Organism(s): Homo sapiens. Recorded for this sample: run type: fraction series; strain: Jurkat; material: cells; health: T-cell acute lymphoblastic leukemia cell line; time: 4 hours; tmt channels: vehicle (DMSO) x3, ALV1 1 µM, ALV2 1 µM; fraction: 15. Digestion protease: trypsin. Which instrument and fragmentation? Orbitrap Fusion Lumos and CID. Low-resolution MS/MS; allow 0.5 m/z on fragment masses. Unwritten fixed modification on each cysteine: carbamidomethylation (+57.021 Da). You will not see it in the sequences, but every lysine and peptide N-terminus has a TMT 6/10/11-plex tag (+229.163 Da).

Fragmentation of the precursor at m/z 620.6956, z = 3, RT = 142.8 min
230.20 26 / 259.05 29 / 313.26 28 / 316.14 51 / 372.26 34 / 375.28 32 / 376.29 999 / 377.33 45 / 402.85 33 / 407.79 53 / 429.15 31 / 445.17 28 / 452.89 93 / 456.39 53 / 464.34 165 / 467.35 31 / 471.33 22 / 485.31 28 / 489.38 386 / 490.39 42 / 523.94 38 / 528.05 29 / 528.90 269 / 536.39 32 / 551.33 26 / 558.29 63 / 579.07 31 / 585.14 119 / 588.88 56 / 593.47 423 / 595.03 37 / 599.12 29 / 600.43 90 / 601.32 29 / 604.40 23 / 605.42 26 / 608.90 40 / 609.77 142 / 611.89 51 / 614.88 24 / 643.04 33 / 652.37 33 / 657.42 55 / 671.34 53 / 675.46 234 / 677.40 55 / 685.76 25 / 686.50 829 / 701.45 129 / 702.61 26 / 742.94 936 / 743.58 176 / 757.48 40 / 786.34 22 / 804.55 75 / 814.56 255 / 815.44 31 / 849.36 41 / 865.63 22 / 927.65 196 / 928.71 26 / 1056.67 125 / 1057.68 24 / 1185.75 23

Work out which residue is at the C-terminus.
K = lysine.

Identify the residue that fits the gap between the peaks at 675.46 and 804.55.
Between the peaks lies a gap of 129.09, matching glutamate (E), for which the residue mass is 129.04.

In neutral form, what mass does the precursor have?
The calculation (m/z − 1.00728) × 3 returns 1859.065 Da.

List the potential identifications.
VDTGVILEEGELK (99%)

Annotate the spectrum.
{"376.29": "y1", "377.33": "y1 iso1", "407.79": "b6++", "464.34": "b7++", "467.35": "y6++", "489.38": "y2", "490.39": "y2 iso1", "523.94": "y7++", "528.90": "b8++", "593.47": "b9++", "600.43": "y3-H2O", "601.32": "y3-H2O iso1", "657.42": "y4-H2O", "675.46": "y4", "686.50": "b11++", "701.45": "b5", "702.61": "b5 iso1", "742.94": "b12++", "804.55": "y5", "814.56": "b6", "815.44": "b6 iso1", "927.65": "b7", "928.71": "b7 iso1", "1056.67": "b8", "1057.68": "b8 iso1", "1185.75": "b9"}

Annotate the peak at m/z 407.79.
Peak m/z 407.79 -> b6++: the first 6 residues (VDTGVI), charge 2+.

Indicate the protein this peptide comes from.
Cleavage and polyadenylation specificity factor subunit 2 (CPSF2, Q9P2I0), residues 642 to 654.

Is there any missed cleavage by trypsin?
The peptide contains none.

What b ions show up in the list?
b5, b6, b7, b8, b9, b11 and b12.